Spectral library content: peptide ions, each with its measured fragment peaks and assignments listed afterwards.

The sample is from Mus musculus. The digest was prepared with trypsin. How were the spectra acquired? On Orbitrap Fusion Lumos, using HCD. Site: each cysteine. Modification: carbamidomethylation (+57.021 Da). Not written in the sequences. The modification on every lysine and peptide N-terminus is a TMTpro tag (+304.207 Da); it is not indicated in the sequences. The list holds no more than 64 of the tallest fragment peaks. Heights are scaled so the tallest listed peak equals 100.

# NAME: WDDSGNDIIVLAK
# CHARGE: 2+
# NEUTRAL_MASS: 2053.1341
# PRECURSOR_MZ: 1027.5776
      m/e rel. int.       ion
-----------------------------
  103.875         3
  104.107         4
  143.151         5
  145.424         5
  147.966         5
  152.381         5
  158.964         9
  162.733         6
  173.548         5
  176.123         5
  178.262       100
  184.073        11
  226.904         5
  230.170        32
  232.177        11
  284.361         6
  305.215        29 cleaved tag
  305.233         6
  364.958         7
  374.498         7
  389.251         6
  407.844         6
  451.321        52        y1
  463.301        12        a1
  491.293        24        b1
  522.358        40        y2
  547.739        10
  591.395         6
  606.322        30        b2
  635.443        40        y3
  721.346        32        b3
  734.510        33        y4
  808.382         9        b4
  847.592        11        y5
  960.670        11        y6
  979.449        10        b6
 1019.069         7 parent-NH3++
 1050.437         6
 1093.482         6
 1094.472        90        b7
 1129.580        20
 1130.587        20
 1207.555        46        b8
 1320.638        38        b9
 1346.414         7
 1419.706        15       b10
 1532.795         8       b11
 1719.116         9
 1896.012         8
Probability: 99%

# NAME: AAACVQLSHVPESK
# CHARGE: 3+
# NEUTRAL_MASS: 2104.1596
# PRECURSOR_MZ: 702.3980
      m/e rel. int.       ion
-----------------------------
  110.071        37    imm(H)
  175.118        10
  178.258        37
  178.267        11
  197.104         6 internal SH-CO
  209.139         5 internal HV-CO
  210.025        11
  225.098         6 internal SH
  230.170        20
  232.177         5
  237.135         5 internal HV
  305.215        10 cleaved tag
  321.210         6
  323.223         5
  339.682         6
  343.711        11
  348.257         8        a1
  358.141         9
  388.287         8
  389.216         6
  417.240         7
  447.290         6        b2
  451.320        20        y1
  453.245        10
  457.210         5
  461.303         8
  484.288        10
  508.342         5
  509.786         6
  518.326         9        b3
  538.352        11        y2
  539.314         5
  548.374         9
  552.369         7
  574.389         9
  587.348         7
  602.341        11
  603.379        27
  607.837         7
  612.827        21  b9-H2O++
  621.833        15      b9++
  631.360         8
  645.425        11
  665.454         6
  666.458         7
  667.398         6        y3
  670.373        10
  674.398        18
  678.356        24        b4
  686.397         9
  686.648         8
  687.477         5
  693.394         6
  763.449        12
  764.371         6
  764.448       100        y4
  777.424        15        b5
  862.149         6
  863.508        10        y5
  905.483        23        b6
  973.534        13
 1018.566        11        b7
 1087.596        15
 1105.598        26        b8
Probability: 99%